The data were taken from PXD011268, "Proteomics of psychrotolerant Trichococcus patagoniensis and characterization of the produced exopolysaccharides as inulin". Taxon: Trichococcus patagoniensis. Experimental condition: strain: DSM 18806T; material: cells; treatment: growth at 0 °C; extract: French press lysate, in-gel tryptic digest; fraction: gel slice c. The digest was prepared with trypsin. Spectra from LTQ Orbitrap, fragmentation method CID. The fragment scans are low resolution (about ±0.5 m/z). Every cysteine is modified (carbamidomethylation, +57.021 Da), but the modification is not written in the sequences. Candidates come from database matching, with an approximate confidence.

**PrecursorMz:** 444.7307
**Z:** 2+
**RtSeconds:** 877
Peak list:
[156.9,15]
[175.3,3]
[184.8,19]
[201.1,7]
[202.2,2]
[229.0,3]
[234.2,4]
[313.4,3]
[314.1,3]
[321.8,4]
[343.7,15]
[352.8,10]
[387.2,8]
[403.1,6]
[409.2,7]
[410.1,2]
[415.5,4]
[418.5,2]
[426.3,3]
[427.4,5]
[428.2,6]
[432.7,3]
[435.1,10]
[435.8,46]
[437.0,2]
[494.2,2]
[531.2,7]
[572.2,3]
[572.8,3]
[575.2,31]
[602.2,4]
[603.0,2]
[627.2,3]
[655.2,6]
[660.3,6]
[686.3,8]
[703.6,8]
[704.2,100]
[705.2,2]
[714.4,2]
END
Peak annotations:
- y(4), 428.2
- y(5), 575.2
- y(6), 704.2
- y(6) 2+, 352.8
- b(2), 184.8
- b(3), 314.1
- b(6), 655.2
- y(6)-H2O, 686.3
- y(6)-H2O 2+, 343.7
- a(2), 156.9
- a(6), 627.2
- prec-H2O 2+, 435.8
- y(6) isotope, 705.2
Possible identities:
1) AIEFGHSK, 90%
PTMs: none | Molecular formula: C40H61N11O12 | Error: -3.7 ppm | Explained intensity: 70% | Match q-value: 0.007 | From protein: Fructose-bisphosphate aldolase (C8U37_11733, A0A2T5IF45) | Protein positions: 222-229 | Taxon: Trichococcus patagoniensis | Precursor neutral mass: 887.447 Da